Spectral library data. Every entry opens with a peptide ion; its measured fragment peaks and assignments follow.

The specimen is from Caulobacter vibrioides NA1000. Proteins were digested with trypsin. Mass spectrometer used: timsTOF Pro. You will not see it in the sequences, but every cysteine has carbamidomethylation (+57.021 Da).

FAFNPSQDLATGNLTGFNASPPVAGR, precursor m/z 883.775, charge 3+
1) '250.150' '9.0' <y5^2+>
2) '298.672' '26.6' <y6^2+>
3) '366.179' '13.5' <b3>
4) '434.732' '12.1' <y9^2+>
5) '476.208' '6.7'
6) '480.225' '47.3' <b4>
7) '509.283' '7.8'
8) '537.781' '8.2'
9) '541.253' '6.7'
10) '577.276' '6.5' <b5>
11) '587.295' '25.3' <y12^2+>
12) '588.801' '8.2'
13) '596.346' '44.7'
14) '596.349' '78.1' <y6>
15) '598.352' '13.3'
16) '682.321' '13.4'
17) '683.379' '100.0' <y7>
18) '721.367' '9.1'
19) '726.339' '7.0'
20) '729.876' '7.5'
21) '730.392' '12.2'
22) '738.823' '7.5'
23) '738.857' '29.4'
24) '739.883' '9.6'
25) '754.417' '32.6' <y8>
26) '754.647' '6.5'
27) '767.383' '12.5'
28) '780.345' '7.5'
29) '781.389' '8.0'
30) '789.387' '19.8'
31) '803.772' '7.2'
32) '808.880' '13.9'
33) '813.693' '8.8'
34) '818.400' '12.4'
35) '851.347' '6.7'
36) '863.421' '6.7'
37) '868.455' '26.1' <y9>
38) '876.415' '6.6'
39) '877.771' '14.3' <prec-18^3+>
40) '878.100' '51.0' <prec-17^3+>
41) '891.428' '7.0'
42) '892.936' '7.1'
43) '907.383' '19.4' <b8>
44) '925.451' '6.5'
45) '929.459' '9.9' <y19^2+>
46) '1010.458' '7.2'
47) '1020.474' '26.9' <b9>
48) '1068.536' '7.3'
49) '1072.502' '7.8'
50) '1072.544' '6.8' <y11>
51) '1072.566' '17.2'
52) '1086.043' '12.4'
53) '1091.507' '14.0' <b10>
54) '1173.598' '23.5' <y12>
55) '1175.073' '7.2'
56) '1193.565' '7.1'
57) '1211.073' '6.5'
58) '1365.629' '6.8'
59) '1476.717' '7.5' <b14>
60) '1579.771' '22.5'
61) '1966.943' '57.5' <b19>
62) '1968.911' '12.1'
63) '2633.299' '21.9'
64) '2651.308' '18.6'
Assignment confidence: very high, 99%

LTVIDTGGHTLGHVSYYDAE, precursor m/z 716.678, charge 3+
1) '296.197' '14.6' <b3-18>
2) '334.127' '13.1' <y3>
3) '497.186' '12.5' <y4>
4) '503.731' '9.0'
5) '512.225' '7.8'
6) '558.459' '8.8'
7) '559.279' '8.1'
8) '563.180' '8.1'
9) '585.938' '10.0'
10) '589.304' '7.1'
11) '590.758' '7.7'
12) '599.791' '6.5'
13) '623.787' '9.5'
14) '630.298' '8.6'
15) '637.802' '12.7'
16) '638.830' '8.7'
17) '643.979' '8.3'
18) '644.307' '30.2'
19) '652.345' '7.4'
20) '656.825' '7.9'
21) '660.243' '7.7' <y5>
22) '666.990' '9.6'
23) '668.041' '8.3'
24) '668.674' '18.1'
25) '680.321' '10.4'
26) '701.852' '9.0'
27) '701.873' '6.9'
28) '710.664' '8.3' <prec-18^3+>
29) '711.009' '29.5' <prec-17^3+>
30) '721.384' '7.0'
31) '745.389' '7.4'
32) '753.334' '6.7' <y14^2+>
33) '753.817' '7.7'
34) '760.387' '8.7'
35) '800.884' '8.3'
36) '817.405' '7.4' <b16-18^2+>
37) '826.426' '9.8' <b16^2+>
38) '843.371' '9.4'
39) '844.864' '7.3'
40) '859.030' '7.4'
41) '859.090' '6.7'
42) '861.374' '12.1' <y16^2+>
43) '907.961' '7.8' <b17^2+>
44) '908.914' '11.2' <y17-18^2+>
45) '914.912' '7.1'
46) '919.012' '6.5'
47) '944.946' '9.0'
48) '956.964' '9.4'
49) '965.475' '10.7' <b18^2+>
50) '966.470' '17.4'
51) '967.983' '11.2'
52) '989.477' '9.8'
53) '991.984' '8.3' <b19-18^2+>
54) '1000.986' '24.1' <b19^2+>
55) '1001.182' '7.1'
56) '1002.492' '12.8'
57) '1088.562' '8.2'
58) '1703.715' '20.8' <y16-18>
59) '1786.828' '31.9'
60) '1834.836' '40.6' <y17>
61) '1930.964' '53.3'
62) '1933.896' '100.0' <y18>
63) '2001.998' '49.6'
64) '2034.937' '19.5' <y19>
Assignment confidence: very high, 99%